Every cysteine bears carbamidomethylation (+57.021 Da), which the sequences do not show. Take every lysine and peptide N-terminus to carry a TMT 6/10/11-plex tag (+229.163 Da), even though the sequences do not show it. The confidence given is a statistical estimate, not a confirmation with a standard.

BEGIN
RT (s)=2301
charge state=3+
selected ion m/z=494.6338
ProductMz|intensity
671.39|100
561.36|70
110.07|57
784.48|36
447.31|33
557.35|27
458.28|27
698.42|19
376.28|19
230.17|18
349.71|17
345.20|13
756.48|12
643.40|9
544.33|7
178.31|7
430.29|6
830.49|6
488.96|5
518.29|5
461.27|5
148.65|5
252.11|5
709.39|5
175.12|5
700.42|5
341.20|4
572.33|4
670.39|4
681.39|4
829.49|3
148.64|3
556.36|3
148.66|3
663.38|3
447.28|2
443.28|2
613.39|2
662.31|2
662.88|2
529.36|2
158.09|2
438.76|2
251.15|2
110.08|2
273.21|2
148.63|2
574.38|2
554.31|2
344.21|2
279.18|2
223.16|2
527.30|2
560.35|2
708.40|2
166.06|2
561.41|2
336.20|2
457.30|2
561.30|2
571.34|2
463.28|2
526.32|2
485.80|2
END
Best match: DIVNIHNAK (confidence 99%)
Formula: C60[13C]8H114N16[15N]2O18 | Calculated monoisotopic mass: 1480.8768 Da | Observed mass: 1480.880 Da
Fragment assignments: {"110.07": "immonium H", "223.16": "IH-28 internal", "230.17": "intact tag", "251.15": "IH internal", "252.11": "HN internal", "341.20": "y4-17^2", "345.20": "b1", "349.71": "y4^2", "376.28": "y1", "430.29": "a2", "447.31": "y2", "458.28": "b2", "461.27": "b6^2", "463.28": "y6^2", "488.96": "parent-17^3", "518.29": "b7^2", "529.36": "a3", "544.33": "y3-17", "557.35": "b3", "561.36": "y3", "643.40": "a4", "671.39": "b4", "681.39": "y4-17", "698.42": "y4", "756.48": "a5", "784.48": "b5"}

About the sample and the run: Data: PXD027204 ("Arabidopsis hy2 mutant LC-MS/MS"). Sample origin: Arabidopsis thaliana. Sample details: strain: Col-4; material: seedlings; genotype: wild type; medium: half-strength Murashige and Skoog, 1% sucrose, agar; fraction: 5. The proteins had been digested by trypsin. Measured on Orbitrap Fusion Lumos (HCD).